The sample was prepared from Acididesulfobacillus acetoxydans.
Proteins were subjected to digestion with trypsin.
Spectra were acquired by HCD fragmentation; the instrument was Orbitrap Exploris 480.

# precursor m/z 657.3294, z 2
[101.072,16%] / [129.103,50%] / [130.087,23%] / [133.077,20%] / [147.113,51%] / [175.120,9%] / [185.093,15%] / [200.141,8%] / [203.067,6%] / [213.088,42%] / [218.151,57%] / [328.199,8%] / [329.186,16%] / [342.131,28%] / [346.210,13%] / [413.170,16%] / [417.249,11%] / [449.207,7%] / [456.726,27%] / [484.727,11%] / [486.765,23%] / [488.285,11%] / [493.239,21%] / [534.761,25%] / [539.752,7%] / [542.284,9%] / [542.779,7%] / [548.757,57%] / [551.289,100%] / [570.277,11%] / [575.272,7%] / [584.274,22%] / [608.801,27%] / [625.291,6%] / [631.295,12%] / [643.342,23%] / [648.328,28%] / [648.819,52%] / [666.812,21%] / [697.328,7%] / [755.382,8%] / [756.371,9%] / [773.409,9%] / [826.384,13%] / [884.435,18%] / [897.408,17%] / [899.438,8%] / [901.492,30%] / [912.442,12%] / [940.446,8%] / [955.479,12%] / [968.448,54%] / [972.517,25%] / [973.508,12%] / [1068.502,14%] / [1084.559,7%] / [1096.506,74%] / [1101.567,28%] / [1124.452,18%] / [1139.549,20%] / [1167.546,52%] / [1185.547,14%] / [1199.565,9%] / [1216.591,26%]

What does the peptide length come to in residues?
Its length is 13 residues.

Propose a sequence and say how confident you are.
PDEAGAREAAQAK
Confidence: 0.99

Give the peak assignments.
101.072 imm Q
129.103 y1-H2O
130.087 y1-NH3
147.113 y1
185.093 a2
200.141 y2-H2O
213.088 b2
218.151 y2
328.199 y3-H2O
329.186 y3-NH3
342.131 b3
346.210 y3
413.170 b4
417.249 y4
449.207 b9^2
484.727 b10^2
486.765 y10^2
488.285 y5
539.752 b11-H2O^2
542.284 y11-H2O^2
542.779 y11-NH3^2
548.757 b11^2
551.289 y11^2
575.272 b12-H2O^2
584.274 b12^2
608.801 y12^2
648.328 precursor-H2O^2
648.819 precursor-NH3^2
697.328 b7
897.408 b9
901.492 y9
940.446 a10
968.448 b10
972.517 y10
1096.506 b11
1101.567 y11
1139.549 a12
1167.546 b12
1199.565 y12-NH3
1216.591 y12

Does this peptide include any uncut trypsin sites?
The missed-cleavage count is 1, with no cut after R7.

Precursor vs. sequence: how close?
Compared with the calculated m/z (657.3258), the error amounts to +5.4 ppm.